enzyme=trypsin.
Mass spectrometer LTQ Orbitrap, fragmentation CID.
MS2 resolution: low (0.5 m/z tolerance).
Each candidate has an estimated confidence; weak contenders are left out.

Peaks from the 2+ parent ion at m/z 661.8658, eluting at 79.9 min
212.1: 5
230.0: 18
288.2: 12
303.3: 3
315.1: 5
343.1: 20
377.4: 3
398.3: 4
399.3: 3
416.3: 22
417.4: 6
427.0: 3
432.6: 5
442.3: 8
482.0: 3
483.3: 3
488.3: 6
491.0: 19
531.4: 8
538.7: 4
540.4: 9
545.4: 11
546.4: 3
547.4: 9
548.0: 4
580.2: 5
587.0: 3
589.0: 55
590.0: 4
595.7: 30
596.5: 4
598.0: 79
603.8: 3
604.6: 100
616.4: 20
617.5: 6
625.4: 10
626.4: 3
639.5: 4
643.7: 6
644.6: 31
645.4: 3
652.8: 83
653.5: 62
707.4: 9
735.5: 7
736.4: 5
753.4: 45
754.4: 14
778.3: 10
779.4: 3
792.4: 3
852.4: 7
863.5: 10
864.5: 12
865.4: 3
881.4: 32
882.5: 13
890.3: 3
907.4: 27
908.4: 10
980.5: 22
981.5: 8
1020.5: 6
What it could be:
* DNIVQHAELRK (near certain)
Modified residues: none; Elemental formula: C56H95N19O18; Share of listed intensity explained: 66%; Backbone bonds with an ion: 10 of 10; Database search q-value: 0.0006; Observed mass: 1321.717 Da; Order taken from the database: none
Ions assigned:
212.1	b2-H2O
230.0	b2
303.3	y2
315.1	a3
343.1	b3
398.3	y3-H2O
416.3	y3
417.4	y3 M+1
442.3	b4
491.0	y8(2+)
545.4	y4
546.4	y4 M+1
547.4	y9(2+)
589.0	b10(2+)
604.6	y10(2+)
616.4	y5
617.5	y5 M+1
652.8	prec-H2O(2+)
707.4	b6
735.5	y6-H2O
753.4	y6
754.4	y6 M+1
778.3	b7
779.4	b7 M+1
863.5	y7-H2O
864.5	y7-NH3
865.4	y7-NH3 M+1
881.4	y7
882.5	y7 M+1
890.3	b8-NH3
907.4	b8
908.4	b8 M+1
980.5	y8
981.5	y8 M+1
1020.5	b9